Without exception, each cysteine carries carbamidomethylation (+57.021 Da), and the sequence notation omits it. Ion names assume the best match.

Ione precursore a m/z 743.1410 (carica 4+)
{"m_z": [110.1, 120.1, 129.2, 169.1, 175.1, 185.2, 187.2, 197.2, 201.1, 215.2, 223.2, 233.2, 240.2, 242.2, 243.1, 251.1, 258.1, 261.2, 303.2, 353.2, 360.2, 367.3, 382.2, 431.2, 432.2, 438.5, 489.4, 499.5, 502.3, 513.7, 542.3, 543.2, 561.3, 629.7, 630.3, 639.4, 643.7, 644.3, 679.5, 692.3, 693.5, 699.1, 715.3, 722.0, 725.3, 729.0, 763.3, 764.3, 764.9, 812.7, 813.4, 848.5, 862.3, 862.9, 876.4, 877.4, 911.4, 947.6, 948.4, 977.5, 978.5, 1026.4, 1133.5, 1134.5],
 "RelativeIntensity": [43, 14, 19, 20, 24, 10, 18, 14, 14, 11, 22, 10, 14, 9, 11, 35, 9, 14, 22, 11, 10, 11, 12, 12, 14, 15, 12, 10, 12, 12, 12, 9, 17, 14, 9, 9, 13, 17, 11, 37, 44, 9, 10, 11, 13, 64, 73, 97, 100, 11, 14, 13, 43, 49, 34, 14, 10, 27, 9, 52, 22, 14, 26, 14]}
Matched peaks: {"y1 +R": 175.1, "y2 +K": 303.2, "y3 +E": 432.2, "y4 +E": 561.3, "y5 +M": 692.3, "y6 +A": 763.3, "y6^2": 382.2, "y7 +L": 876.4, "y8 +T": 977.5, "y8^2": 489.4, "y10 +GV": 1133.5, "y13^2 +PVL": 722.0, "b2 +HL": 251.1, "b8": 1026.4, "b8^2": 513.7, "b11^2 +PYV": 693.5, "b12^2 +A": 729.0, "b13^2 +A": 764.3, "b15^2 +PV": 862.3, "b17^2 +LG": 947.6, "b2-H2O": 233.2, "a2": 223.2, "immonium H": 110.1, "immonium F": 120.1, "y7 13C": 877.4, "y8 13C": 978.5, "y10 13C": 1134.5}
Sequence: HLEFFNTHPYVAAPVLGVTLAMEEKR - 99%
Backbone bonds with an ion: 16 of 25; Residues whose order the peaks leave open: H1-L2, E3-H8, P9-V11, P14-V15

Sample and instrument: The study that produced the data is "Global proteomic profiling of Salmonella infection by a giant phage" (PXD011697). The sample analysed here came from Salmonella phage SPN3US. Sample conditions: material: cells; medium: M9CA medium with glucose. Digestion enzyme: trypsin. Data acquired on Orbitrap Fusion Lumos. Expect fragment mass errors of up to 0.5 m/z.